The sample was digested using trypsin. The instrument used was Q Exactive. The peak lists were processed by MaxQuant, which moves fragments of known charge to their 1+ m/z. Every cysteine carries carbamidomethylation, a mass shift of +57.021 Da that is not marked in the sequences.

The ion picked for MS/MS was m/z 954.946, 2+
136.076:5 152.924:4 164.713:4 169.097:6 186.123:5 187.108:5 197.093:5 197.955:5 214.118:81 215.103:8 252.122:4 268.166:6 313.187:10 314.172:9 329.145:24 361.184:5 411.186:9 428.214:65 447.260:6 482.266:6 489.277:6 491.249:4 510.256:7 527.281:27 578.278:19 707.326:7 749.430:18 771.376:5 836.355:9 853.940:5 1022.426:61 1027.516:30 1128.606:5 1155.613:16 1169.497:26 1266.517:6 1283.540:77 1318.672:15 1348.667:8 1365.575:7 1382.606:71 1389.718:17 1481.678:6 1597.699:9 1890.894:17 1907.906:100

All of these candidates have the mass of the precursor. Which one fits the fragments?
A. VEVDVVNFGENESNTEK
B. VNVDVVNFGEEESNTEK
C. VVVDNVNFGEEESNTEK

B fits best. A count of matched b and y ions gives 3 for A, 12 for B and 9 for C.

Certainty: 0.99
Peak assignments:
a_2 186.12
internal VD-CO 187.11
b_2-NH3 197.09
b_2 214.12
internal VD 215.10
b_3 313.19
internal VDV 314.17
internal NVD 329.15
b_4-NH3 411.19
b_4 428.21
y_4 491.25
b_5-NH3 510.26
b_5 527.28
y_5 578.28
y_6 707.33
y_9 1022.43
y_10 1169.50
y_11-NH3 1266.52
y_11 1283.54
y_12-NH3 1365.58
y_12 1382.61
y_13 1481.68